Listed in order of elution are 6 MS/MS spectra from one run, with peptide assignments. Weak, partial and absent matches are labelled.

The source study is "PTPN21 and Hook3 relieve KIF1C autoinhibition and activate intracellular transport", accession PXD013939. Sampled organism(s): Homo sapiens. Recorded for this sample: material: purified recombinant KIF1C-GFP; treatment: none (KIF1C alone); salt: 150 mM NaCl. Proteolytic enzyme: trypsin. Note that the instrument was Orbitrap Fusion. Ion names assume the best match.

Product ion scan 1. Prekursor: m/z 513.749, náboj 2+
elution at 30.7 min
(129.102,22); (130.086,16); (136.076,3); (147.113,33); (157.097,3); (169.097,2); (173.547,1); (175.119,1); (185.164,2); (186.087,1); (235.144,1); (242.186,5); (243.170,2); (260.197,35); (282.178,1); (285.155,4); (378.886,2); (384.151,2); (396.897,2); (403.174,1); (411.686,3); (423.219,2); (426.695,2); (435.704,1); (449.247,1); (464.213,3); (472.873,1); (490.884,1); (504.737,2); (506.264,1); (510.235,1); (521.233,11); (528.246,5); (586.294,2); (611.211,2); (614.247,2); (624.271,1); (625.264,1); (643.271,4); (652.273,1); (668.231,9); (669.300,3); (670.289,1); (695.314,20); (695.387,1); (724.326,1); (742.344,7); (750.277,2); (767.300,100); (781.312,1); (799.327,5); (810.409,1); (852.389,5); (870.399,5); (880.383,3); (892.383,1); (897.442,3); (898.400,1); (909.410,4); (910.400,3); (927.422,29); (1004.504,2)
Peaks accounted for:
129.102 → a2
130.086 → y1-NH3
147.113 → y1
157.097 → b2
186.087 → int GQ
242.186 → y2-H2O
243.170 → y2-NH3
260.197 → y2
285.155 → b3
426.695 → y7-H2O++
435.704 → y7++
464.213 → y8++
504.737 → p-H2O++
506.264 → y4
521.233 → b5
625.264 → y5-H2O
643.271 → y5
652.273 → b6
724.326 → y6-H2O
742.344 → y6
750.277 → b7-NH3
767.300 → b7
852.389 → y7-H2O
870.399 → y7
880.383 → b8
909.410 → y8-H2O
910.400 → y8-NH3
927.422 → y8
Match: VGQVDMDIK and a sodium ion in place of a proton (+21.982 Da), position not fixed by the fragments (prob. 0.90)
Source protein: Kinesin-like protein KIF1C (KIF1C, O43896)

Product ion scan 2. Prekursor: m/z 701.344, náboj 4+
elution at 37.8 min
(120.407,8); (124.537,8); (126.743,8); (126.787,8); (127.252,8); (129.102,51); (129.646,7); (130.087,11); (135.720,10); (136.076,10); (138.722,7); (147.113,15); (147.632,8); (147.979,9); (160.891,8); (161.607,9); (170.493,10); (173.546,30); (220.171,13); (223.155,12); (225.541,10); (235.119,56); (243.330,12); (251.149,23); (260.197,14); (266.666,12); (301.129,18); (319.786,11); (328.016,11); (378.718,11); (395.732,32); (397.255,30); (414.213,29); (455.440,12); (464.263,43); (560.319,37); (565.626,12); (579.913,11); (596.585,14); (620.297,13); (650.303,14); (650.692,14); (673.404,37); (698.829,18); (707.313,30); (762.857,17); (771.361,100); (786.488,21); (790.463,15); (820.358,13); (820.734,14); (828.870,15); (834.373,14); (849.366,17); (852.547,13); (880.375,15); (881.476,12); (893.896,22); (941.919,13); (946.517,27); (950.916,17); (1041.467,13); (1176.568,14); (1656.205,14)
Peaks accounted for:
129.102 → y1-H2O
130.087 → y1-NH3
136.076 → immonium Y
147.113 → y1
260.197 → y2
395.732 → b7++
397.255 → y3
414.213 → int LYH
464.263 → b4
560.319 → y4
650.303 → b11++
673.404 → y5
698.829 → b12++
786.488 → y6
790.463 → b7
820.358 → y13-NH3++
828.870 → y13++
946.517 → y7
Match: KTPHLVNLNEDPLMSEC[Carbamidomethyl]LLYHIK plus a calcium ion in place of two protons (+37.947 Da), site not determined (prob. 0.90)
Source protein: Kinesin-like protein KIF1C (KIF1C, O43896)

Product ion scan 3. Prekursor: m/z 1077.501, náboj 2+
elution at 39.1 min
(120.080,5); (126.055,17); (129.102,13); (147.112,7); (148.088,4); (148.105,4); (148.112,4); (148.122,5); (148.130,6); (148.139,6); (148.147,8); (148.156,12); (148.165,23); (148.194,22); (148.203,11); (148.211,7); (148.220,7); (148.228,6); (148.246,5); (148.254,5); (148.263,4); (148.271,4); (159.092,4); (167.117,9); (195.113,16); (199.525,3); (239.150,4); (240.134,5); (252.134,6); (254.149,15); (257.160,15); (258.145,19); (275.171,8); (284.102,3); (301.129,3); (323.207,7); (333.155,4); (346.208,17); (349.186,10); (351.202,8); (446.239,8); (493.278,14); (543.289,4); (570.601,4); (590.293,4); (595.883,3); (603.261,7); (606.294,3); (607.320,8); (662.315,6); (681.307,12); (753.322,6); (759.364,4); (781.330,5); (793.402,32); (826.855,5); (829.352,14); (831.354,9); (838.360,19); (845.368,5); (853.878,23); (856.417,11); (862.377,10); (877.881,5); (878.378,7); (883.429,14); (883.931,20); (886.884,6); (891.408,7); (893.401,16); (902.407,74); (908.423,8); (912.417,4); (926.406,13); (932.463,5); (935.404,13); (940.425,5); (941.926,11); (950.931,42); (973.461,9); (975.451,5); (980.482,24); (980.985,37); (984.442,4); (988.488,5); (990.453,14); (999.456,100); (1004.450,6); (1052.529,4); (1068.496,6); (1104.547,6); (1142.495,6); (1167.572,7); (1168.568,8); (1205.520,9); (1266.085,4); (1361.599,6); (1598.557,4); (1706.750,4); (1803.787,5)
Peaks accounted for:
120.080 → immonium F
129.102 → a2
147.112 → y1
159.092 → immonium W
167.117 → int PP-CO
195.113 → int PP
252.134 → int PPG
254.149 → b3
257.160 → y2-H2O
258.145 → y2-NH3
275.171 → y2
301.129 → int WN
323.207 → a4
333.155 → int NFA
346.208 → y3
349.186 → int PPPG
351.202 → b4
446.239 → int PPPPG
493.278 → y4
543.289 → int PPPPGP
590.293 → y5-NH3
607.320 → y5
793.402 → y6
845.368 → y15-NH3++
853.878 → y15++
891.408 → y7-NH3
893.401 → y16-H2O++
902.407 → y16++
908.423 → y7
941.926 → y17-H2O++
950.931 → y17++
999.456 → y18++
1068.496 → p-H2O++
1104.547 → y9
1361.599 → b14
1706.750 → y15
1803.787 → y16
Match: GVPPPPGPPSEPVDWNFAQK + a calcium ion in place of two protons (+37.947 Da) (site open) (prob. 0.90)
Source protein: Kinesin-like protein KIF1C (KIF1C, O43896)

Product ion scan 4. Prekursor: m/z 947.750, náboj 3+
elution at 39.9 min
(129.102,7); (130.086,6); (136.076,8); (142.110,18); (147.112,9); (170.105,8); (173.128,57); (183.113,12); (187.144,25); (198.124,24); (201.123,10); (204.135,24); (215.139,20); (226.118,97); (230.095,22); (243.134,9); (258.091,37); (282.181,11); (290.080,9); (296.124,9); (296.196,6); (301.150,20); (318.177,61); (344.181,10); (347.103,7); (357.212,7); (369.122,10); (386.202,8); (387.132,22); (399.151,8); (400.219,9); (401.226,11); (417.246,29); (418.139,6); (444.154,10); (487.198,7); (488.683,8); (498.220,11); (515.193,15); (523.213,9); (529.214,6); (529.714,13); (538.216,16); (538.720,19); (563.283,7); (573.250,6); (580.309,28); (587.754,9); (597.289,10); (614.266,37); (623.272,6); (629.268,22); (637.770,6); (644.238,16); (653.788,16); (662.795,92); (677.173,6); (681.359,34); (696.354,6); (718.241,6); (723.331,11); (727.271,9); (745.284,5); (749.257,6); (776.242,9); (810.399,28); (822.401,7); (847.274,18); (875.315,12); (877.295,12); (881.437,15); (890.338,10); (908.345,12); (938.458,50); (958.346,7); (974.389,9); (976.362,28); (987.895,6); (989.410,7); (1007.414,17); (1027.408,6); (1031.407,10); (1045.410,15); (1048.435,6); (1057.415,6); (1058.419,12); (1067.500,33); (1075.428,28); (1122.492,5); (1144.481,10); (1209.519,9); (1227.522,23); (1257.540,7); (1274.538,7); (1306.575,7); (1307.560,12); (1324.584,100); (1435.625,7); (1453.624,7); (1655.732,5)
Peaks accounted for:
129.102 → y1-H2O
130.086 → y1-NH3
136.076 → immonium Y
147.112 → y1
173.128 → a2
183.113 → b2-H2O
187.144 → int TL-CO
198.124 → int PQ-CO
201.123 → b2
204.135 → y2
215.139 → int TL
226.118 → int PQ
230.095 → int PC[Carbamidomethyl]-CO
243.134 → int LE
258.091 → int PC[Carbamidomethyl]
290.080 → int C[Carbamidomethyl]E
301.150 → y3-NH3
318.177 → y3
344.181 → int TLE
347.103 → int C[Carbamidomethyl]EG
369.122 → int EPC[Carbamidomethyl]-H2O
387.132 → int EPC[Carbamidomethyl]
400.219 → y4-NH3
417.246 → y4
418.139 → int C[Carbamidomethyl]EGA
444.154 → int PC[Carbamidomethyl]EG
515.193 → int PC[Carbamidomethyl]EGA
563.283 → y5-NH3
580.309 → y5
614.266 → y11++
644.238 → int PC[Carbamidomethyl]EGAE
653.788 → y12-H2O++
662.795 → y12++
677.173 → int PQPDGE[Cation:Fe]
681.359 → y6
810.399 → y7
877.295 → b8
881.437 → y8
938.458 → y9
958.346 → b9-H2O
976.362 → b9
1057.415 → b10-H2O
1067.500 → y10
1075.428 → b10
1209.519 → y11-H2O
1227.522 → y11
1257.540 → b12-H2O
1306.575 → y12-H2O
1307.560 → y12-NH3
1324.584 → y12
1435.625 → y13-H2O
1453.624 → y13
Match: SIPQPDGEVVVTLEPC[Carbamidomethyl]EGAETYVNGK with an iron(III) ion in place of three protons (+52.911 Da); the site is not settled (prob. 0.90)
Source protein: Kinesin-like protein KIF1C (KIF1C, O43896)

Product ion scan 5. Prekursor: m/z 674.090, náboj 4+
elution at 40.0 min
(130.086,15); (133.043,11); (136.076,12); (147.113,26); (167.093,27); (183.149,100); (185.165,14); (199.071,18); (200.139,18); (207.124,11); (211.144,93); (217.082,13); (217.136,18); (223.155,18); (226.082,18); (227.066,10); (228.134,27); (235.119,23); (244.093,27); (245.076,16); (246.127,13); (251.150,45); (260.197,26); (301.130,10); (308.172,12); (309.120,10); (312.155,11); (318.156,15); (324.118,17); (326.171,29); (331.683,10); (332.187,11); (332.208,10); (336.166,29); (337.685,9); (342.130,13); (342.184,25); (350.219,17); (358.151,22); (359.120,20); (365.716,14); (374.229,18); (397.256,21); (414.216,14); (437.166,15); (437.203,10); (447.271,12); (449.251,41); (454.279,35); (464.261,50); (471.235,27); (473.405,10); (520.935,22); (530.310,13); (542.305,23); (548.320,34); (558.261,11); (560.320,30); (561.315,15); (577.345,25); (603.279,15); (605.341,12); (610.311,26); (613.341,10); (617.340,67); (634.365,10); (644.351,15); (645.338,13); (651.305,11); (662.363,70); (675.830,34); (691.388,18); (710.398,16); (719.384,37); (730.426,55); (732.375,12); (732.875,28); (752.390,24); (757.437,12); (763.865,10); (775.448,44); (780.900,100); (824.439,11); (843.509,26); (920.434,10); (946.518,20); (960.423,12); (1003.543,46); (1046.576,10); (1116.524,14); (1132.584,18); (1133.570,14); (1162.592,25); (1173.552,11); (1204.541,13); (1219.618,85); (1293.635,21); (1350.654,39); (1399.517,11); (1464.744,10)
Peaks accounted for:
130.086 → y1-NH3
133.043 → immonium C(cam)
136.076 → immonium Y
147.113 → y1
183.149 → int PL-CO
199.071 → int SE-H2O
200.139 → int NL-CO
207.124 → int PH-CO
211.144 → int PL
217.082 → int SE
223.155 → int HL-CO
226.082 → int NE-H2O
227.066 → int ED-H2O
228.134 → int NL
235.119 → int PH
244.093 → int NE
245.076 → int ED
251.150 → int HL
260.197 → y2
308.172 → a3
318.156 → b3-H2O
324.118 → int EDP-H2O
326.171 → int DPL
331.683 → b6++
336.166 → b3
342.130 → int EDP
342.184 → int PLM
350.219 → int HLV
358.151 → int YH[Carbamidomethyl]
359.120 → int NED
365.716 → y5++
447.271 → int PHLV
449.251 → b4
454.279 → y3
464.261 → int HLVN
471.235 → int LYH[Carbamidomethyl]
520.935 → y12+++
530.310 → b5-H2O
548.320 → b5
558.261 → int PLMSE
561.315 → int PHLVN
610.311 → y9++
617.340 → y4
634.365 → a6
644.351 → b6-H2O
645.338 → b6-NH3
662.363 → b6
675.830 → y10++
730.426 → y5
732.375 → y11++
757.437 → b7-H2O
775.448 → b7
780.900 → y12++
843.509 → y6
1003.543 → y7
1116.524 → b10-NH3
1132.584 → y8
1133.570 → b10
1219.618 → y9
1350.654 → y10
Match: TPHLVNLNEDPLMSEC[Carbamidomethyl]LLYH[Carbamidomethyl]IK (prob. 0.70)

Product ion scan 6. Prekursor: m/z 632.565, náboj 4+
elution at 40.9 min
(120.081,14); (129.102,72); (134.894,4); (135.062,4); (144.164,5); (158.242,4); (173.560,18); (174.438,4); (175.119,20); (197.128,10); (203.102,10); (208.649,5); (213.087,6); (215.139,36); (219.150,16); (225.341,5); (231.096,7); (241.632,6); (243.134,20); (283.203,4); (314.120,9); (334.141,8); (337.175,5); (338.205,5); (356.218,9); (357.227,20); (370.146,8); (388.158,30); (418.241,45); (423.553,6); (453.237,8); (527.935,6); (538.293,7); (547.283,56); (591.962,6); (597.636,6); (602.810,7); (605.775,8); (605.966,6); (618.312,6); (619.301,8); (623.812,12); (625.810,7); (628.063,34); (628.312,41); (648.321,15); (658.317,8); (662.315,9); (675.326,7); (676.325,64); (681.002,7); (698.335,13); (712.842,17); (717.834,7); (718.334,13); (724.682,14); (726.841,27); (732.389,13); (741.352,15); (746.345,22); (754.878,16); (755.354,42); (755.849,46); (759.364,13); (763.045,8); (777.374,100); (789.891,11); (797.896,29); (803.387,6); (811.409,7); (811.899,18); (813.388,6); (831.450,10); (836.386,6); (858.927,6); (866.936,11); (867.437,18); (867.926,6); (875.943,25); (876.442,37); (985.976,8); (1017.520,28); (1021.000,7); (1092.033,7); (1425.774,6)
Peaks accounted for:
175.119 → y1
203.102 → int TE-CO
213.087 → int TE-H2O
215.139 → a2
231.096 → int TE
243.134 → b2
338.205 → b3-H2O
356.218 → b3
418.241 → y4
453.237 → y8++
538.293 → y10++
547.283 → y5
628.063 → p-H2O++++
628.312 → p-NH3++++
658.317 → y6-H2O
676.325 → y6
681.002 → y20+++
724.682 → y21+++
759.364 → y7-H2O
777.374 → y7
866.936 → b17-H2O++
867.437 → b17-H2O++ isotope
875.943 → b17++
876.442 → b17++ isotope
1021.000 → y20++
Match: ELLMAQGLSASALEGLKTEEGSVR with a calcium ion in place of two protons (+37.947 Da); the site is not settled (prob. 0.40)